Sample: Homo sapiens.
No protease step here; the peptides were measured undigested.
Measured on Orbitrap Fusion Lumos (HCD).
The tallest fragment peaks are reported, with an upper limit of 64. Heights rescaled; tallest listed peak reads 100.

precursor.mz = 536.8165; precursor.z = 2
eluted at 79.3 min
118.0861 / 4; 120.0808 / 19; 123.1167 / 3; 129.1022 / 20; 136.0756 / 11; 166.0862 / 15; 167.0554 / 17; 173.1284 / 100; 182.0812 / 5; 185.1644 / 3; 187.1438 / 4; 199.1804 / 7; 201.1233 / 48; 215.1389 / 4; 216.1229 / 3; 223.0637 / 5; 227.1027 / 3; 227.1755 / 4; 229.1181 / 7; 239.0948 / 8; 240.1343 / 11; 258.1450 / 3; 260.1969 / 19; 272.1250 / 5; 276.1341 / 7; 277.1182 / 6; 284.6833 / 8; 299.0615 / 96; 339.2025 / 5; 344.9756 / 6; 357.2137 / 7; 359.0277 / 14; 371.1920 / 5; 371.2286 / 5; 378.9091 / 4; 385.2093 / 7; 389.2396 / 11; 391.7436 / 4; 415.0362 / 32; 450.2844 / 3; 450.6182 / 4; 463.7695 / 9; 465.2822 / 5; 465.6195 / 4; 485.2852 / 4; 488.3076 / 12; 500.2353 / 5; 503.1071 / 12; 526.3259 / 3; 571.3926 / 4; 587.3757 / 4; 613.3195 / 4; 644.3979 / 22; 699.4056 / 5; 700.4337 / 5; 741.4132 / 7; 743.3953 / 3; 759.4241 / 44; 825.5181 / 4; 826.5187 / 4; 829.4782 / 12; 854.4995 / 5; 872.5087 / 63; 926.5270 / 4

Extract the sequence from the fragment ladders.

The precursor has m/z 536.8165 and charge 2+, which gives a neutral mass of 1071.618 Da.

y ladder, read from the C-terminal end, beginning with water plus a proton (19.018):
y2 260.1969: +241.1791 = a gap (could be K + L/I, in either order)
y3 389.2396: +129.0427 = E
y4 488.3076: +99.0680 = V
y5 587.3757: +99.0681 = V
y6 644.3979: +57.0222 = G
y7 759.4241: +115.0262 = D
y8 872.5087: +113.0846 = L/I
Gap from the last y ion to MH+: 200.12 = a gap (could be L/I + S, or T + V, in either order)

These singly charged ions give only part of the sequence: (200.12 Da)LDGVVE(241.1791 Da). L stands for leucine or isoleucine, which have the same mass.

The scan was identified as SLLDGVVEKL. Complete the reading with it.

200.12: SL, 200.116 by calculation
241.1791: KL, 241.179 by calculation
Its calculated mass is 1071.618 Da, and the precursor gives 1071.618.

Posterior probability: 99%
Annotated peaks: 173.13 [a(2)], 199.18 [int LL-CO], 201.12 [b(2)], 227.18 [int LL], 229.12 [int LD], 240.13 [int EK-H2O], 258.15 [int EK], 260.20 [y(2)], 272.13 [int DGV], 339.20 [int VEK-H2O], 357.21 [int VEK], 371.19 [int DGVV], 371.23 [y(3)-H2O], 385.21 [int LDGV], 389.24 [y(3)], 488.31 [y(4)], 587.38 [y(5)], 644.40 [y(6)], 741.41 [y(7)-H2O], 759.42 [y(7)], 854.50 [y(8)-H2O], 872.51 [y(8)]